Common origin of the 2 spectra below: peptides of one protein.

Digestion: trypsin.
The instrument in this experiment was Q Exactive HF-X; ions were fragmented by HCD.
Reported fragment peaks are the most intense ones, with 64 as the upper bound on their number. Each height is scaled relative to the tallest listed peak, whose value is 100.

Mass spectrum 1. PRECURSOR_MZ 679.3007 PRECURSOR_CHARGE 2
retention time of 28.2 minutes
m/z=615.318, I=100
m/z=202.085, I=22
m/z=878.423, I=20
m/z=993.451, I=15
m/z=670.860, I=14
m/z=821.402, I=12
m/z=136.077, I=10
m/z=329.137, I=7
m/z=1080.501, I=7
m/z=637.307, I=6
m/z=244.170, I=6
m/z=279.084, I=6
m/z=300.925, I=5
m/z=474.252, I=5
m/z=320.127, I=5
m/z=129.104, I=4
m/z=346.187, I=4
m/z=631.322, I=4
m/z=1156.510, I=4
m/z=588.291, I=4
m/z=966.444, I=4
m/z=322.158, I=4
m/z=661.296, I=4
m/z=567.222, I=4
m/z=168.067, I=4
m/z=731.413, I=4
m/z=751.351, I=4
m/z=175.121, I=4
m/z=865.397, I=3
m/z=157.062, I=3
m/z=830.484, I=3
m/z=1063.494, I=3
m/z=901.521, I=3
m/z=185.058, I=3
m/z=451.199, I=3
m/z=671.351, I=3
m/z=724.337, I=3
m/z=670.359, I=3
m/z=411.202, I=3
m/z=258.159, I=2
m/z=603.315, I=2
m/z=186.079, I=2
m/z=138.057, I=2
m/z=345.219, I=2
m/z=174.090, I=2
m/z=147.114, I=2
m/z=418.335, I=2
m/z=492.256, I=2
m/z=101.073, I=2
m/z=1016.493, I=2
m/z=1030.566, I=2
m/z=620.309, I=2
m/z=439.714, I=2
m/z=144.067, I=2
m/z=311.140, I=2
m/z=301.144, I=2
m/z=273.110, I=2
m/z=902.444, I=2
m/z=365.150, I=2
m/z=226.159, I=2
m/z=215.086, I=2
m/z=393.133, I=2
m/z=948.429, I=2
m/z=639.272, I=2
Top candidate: SNYDGPSYQNGR
Est. probability: 99%
Next best: n/a
Interpreted peaks:
101.07	imm(Q)
136.08	imm(Y)
174.09	a2
175.12	y1
185.06	b2-17
202.09	b2
346.19	y3
365.15	b3
411.20	y7^2
439.71	y8^2
474.25	y4
637.31	y5
821.40	y7
878.42	y8
993.45	y9
1156.51	y10

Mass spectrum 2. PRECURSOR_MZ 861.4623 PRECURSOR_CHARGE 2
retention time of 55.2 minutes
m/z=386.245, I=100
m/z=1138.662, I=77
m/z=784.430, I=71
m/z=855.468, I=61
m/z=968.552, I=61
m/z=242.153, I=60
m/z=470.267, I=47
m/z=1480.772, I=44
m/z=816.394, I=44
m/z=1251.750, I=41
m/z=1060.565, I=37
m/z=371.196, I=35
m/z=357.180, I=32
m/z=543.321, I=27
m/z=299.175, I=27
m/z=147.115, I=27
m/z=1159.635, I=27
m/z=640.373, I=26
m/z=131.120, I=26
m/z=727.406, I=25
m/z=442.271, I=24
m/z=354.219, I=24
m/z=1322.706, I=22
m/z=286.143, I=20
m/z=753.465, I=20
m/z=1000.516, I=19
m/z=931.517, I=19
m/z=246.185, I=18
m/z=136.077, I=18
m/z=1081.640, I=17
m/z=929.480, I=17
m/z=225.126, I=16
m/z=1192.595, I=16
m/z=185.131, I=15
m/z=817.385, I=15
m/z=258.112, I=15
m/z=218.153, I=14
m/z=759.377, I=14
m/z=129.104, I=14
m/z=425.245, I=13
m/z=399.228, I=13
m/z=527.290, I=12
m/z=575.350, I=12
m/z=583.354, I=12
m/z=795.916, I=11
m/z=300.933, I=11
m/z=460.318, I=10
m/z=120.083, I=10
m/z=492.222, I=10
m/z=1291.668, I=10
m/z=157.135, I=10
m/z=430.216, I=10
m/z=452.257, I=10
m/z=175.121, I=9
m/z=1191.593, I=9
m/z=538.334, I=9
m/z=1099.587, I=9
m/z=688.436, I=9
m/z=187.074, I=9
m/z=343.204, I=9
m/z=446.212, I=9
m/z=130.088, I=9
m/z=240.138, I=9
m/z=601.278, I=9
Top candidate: IQGTYVENEIDTIVK
Est. probability: 99%
Next best: n/a
Interpreted peaks:
129.10	y1-18
130.09	y1-17
136.08	imm(Y)
147.12	y1
225.13	b2-17
242.15	b2
246.19	y2
299.18	b3
357.18	internal NEI
460.32	y4
575.35	y5
688.44	y6
795.92	y14-18^2
931.52	y8
1060.57	y9
1159.64	y10
1322.71	y11
1480.77	y13
Apparently also in the isolation window: LAGEVIGIIAGPSPAEVK (2+), giving b2 185.13, b4 371.20, b5 470.27, y5 543.32, b6 583.35, b7 640.37, y7 727.41, b8 753.47, y8 784.43, y9 855.47, y10 968.55, y11 1081.64, y12 1138.66, y13 1251.75

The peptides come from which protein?
DNA translocase FtsK (RAK27_15675, A0AAW9K661, Carnobacterium maltaromaticum).

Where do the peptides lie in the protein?
SNYDGPSYQNGR (2-13), IQGTYVENEIDTIVK (801-815).

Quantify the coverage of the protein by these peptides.
The sequence coverage is 27 of 911 residues, equal to 3%.